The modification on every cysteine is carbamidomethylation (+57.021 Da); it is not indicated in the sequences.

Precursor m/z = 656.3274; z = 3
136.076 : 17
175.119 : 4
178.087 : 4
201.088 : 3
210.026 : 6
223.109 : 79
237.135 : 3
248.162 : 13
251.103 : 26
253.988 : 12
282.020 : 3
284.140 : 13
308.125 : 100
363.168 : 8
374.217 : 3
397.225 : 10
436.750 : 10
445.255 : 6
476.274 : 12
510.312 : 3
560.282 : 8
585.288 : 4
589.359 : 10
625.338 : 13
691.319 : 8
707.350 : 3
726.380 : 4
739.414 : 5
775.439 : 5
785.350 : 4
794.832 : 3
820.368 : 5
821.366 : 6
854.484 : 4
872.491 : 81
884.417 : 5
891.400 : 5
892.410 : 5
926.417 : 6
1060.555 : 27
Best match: ERPGESEVMNVIGEVHGK
Match confidence: 60%
Alternative assignments: none of these (confidence 40%)
Measured neutral mass: 1965.960 Da
Fragment matches: y7 (739.414); b7 (785.350); b8 +V (884.417); b13-NH3²⁺ (691.319)
Probable co-eluting peptide: VHPDWAYGFAEMDAAQR (3+), giving y1 (175.119); b2 (237.135); y3 (374.217); y4 (445.255); y5 (560.282); y7 (820.368); y8 (891.400); b8 (926.417)

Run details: The digest was prepared with trypsin. The experiment used Q Exactive as its mass spectrometer.